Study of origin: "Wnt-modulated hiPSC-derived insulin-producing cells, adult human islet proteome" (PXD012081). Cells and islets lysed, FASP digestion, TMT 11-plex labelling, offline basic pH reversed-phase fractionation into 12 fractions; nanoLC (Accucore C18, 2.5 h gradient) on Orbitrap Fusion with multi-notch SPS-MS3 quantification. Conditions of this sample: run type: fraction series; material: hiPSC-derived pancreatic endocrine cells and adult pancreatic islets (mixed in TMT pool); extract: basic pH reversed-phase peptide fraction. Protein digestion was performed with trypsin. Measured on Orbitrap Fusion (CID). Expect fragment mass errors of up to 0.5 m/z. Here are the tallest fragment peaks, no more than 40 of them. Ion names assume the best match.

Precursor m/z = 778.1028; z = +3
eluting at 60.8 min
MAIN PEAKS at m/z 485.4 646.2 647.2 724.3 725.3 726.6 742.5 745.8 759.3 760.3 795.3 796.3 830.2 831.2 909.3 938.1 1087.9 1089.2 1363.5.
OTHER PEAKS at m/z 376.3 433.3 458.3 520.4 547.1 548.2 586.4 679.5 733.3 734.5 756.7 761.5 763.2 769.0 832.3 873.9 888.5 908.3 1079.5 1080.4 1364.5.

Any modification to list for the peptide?
Yes, this peptide carries a TMT 6/10/11-plex tag on the N-terminus, a TMT 6/10/11-plex tag on K14 and a TMT 6/10/11-plex tag on K15.

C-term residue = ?
It is lysine (K).

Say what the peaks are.
ion	m/z
y1	376.3
b2	458.3
y4 2+	485.4
y6 2+	586.4
y8 2+	679.5
y2 or a5	733.3
y11 2+	830.2
y12 2+	873.9
y13 2+	938.1
b11	1363.5
b11 iso1	1364.5

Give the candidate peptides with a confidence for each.
(tmt)-IDESSLTGESDHVK(tmt)K(tmt) (99%)

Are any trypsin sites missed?
1, on the C-terminal side of K14.